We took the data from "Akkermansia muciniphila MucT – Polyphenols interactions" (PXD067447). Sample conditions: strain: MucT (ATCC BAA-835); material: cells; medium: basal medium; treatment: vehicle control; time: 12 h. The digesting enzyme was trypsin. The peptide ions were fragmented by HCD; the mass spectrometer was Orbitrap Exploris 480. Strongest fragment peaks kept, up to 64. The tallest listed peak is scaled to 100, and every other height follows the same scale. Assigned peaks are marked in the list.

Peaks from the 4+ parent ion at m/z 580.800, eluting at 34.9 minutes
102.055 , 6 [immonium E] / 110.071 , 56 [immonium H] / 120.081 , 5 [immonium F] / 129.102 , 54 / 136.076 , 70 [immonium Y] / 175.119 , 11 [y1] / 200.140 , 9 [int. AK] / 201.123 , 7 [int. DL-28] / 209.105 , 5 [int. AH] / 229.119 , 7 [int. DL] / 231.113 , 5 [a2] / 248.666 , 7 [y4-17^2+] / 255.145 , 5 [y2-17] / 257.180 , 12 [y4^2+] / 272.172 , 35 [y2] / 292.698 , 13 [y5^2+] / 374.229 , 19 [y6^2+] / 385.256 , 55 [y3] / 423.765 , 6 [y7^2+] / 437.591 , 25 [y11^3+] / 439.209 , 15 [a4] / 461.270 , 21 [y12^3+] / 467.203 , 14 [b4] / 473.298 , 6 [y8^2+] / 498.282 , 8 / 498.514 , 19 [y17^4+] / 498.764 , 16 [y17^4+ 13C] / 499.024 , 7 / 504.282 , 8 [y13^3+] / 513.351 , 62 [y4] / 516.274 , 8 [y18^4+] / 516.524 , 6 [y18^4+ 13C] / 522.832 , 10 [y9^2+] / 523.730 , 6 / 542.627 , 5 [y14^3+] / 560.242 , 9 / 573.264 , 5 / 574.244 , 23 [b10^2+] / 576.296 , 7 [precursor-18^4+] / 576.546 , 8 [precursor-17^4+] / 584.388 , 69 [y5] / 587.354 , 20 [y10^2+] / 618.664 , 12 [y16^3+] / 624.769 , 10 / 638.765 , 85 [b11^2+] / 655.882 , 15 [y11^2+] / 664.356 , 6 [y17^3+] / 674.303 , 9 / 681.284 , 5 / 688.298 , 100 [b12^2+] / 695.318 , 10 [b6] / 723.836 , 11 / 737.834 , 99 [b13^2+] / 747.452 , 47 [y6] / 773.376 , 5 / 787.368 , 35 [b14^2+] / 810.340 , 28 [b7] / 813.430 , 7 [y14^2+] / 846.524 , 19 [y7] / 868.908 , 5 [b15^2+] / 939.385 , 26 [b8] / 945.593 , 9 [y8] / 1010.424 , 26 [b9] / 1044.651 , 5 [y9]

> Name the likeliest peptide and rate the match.
(pyro)-QFAHDLDEAHEVVVYAKLPR
Estimated confidence: 99%